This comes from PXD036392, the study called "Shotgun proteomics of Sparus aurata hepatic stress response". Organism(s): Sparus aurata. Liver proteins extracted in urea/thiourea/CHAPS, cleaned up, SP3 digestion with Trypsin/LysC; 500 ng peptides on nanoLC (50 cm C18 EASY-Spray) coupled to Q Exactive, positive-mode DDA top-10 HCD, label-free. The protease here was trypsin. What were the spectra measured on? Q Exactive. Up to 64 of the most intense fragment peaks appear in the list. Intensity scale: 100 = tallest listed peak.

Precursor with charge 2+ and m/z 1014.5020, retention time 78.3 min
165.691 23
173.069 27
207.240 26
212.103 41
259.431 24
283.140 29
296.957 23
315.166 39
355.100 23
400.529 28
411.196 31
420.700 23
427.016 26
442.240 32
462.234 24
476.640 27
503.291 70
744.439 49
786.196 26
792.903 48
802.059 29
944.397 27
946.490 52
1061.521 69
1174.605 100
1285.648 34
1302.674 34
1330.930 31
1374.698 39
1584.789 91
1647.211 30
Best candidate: LNSEPNAQLDSDQIAGLSR
Reliability: 0.90
Intensity explained: 59%
Protein: Cordon-bleu WH2 repeat protein like 1 (COBLL1, A0A671XJD6)
Position in protein: 364-382
Order not shown by the fragments: L1-S3, P5-A7, S11-D12, Q13-I14, A15-R19
Ions assigned: internal PN = 212.103; internal PNA = 283.140; b3 = 315.166; internal PNAQ = 411.196; y5 = 503.291; y7 = 744.439; y15 2+ = 792.903; y9 = 946.490; y10 = 1061.521; y11 = 1174.605; y12-NH3 = 1285.648; y12 = 1302.674; y15 = 1584.789